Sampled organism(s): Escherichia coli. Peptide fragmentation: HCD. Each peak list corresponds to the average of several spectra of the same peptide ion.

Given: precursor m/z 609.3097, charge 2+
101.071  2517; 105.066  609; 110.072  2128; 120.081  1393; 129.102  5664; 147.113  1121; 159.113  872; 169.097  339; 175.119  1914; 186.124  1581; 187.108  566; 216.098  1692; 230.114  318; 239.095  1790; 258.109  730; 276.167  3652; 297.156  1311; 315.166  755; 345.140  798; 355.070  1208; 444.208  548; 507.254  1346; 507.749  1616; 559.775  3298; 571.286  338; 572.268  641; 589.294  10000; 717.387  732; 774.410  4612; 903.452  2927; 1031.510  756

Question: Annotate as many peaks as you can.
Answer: imm. Q (101.071), a2 (159.113), b2-18 (169.097), y1 (175.119), internal GK (186.124), b2 (187.108), internal SQ (216.098), internal QE-28 (230.114), internal QE (258.109), y2 (276.167), b3-18 (297.156), b3 (315.166), internal SQE (345.140), b4 (444.208), y9-18^2 (507.254), y9-17^2 (507.749), y10^2 (559.775), y5-18 (571.286), y5-17 (572.268), y5 (589.294), y6 (717.387), y7 (774.410), y8 (903.452), y9 (1031.510)

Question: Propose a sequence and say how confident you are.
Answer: VSQEGKPSETR
ID confidence: 99%

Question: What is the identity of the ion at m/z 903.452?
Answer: It is y8 at m/z 903.452: the last 8 residues (EGKPSETR), charge 1+.

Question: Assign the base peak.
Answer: Peak at m/z 589.294, assigned y5: the last 5 residues (PSETR), charge 1+.

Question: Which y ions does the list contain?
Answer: y1, y2, y5, y6, y7, y8, y9 and y10.